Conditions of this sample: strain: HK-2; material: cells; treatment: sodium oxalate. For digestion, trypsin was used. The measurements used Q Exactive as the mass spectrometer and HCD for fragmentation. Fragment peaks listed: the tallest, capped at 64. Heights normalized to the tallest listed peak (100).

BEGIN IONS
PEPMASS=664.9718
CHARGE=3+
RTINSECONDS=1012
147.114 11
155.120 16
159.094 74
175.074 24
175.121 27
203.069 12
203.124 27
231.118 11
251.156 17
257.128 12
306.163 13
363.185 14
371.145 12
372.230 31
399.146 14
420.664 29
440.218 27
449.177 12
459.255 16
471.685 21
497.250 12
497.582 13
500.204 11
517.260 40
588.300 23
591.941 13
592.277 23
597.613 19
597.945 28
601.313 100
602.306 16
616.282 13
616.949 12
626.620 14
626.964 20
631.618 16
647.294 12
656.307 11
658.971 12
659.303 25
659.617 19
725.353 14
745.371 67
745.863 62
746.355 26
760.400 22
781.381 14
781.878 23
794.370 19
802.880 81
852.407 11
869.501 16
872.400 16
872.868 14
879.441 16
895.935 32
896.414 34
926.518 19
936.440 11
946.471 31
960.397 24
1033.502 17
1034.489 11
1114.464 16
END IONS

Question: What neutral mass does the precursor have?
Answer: That works out to 1991.894 Da: (m/z − 1.00728) × 3.

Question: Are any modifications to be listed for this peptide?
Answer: No, none to report.

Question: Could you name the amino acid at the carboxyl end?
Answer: R (arginine).

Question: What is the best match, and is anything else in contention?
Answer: DSWDGNREPGPGHEHFR (very strong, 99%)

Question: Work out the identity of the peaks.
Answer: 175.12 y1 +R, 459.26 y3 +HF, 588.30 y4 +E, 725.35 y5 +H, 363.19 y5++, 879.44 y7 +PG, 440.22 y7++, 936.44 y8 +G, 1033.50 y9 +P, 517.26 y9++, 745.37 y13++, 802.88 y14++ +D, 895.94 y15++ +W, 597.61 y15+++, 203.07 b2 +DS, 960.40 b8, 1114.46 b10 +PG, 794.37 y14-NH3++, 371.15 b3-H2O, 471.69 b8-H2O++, 175.07 a2, 658.97 parent-H2O+++, 659.30 parent-NH3+++, 497.25 internal NREP, 159.09 imm. W, 597.95 y15+++ isotope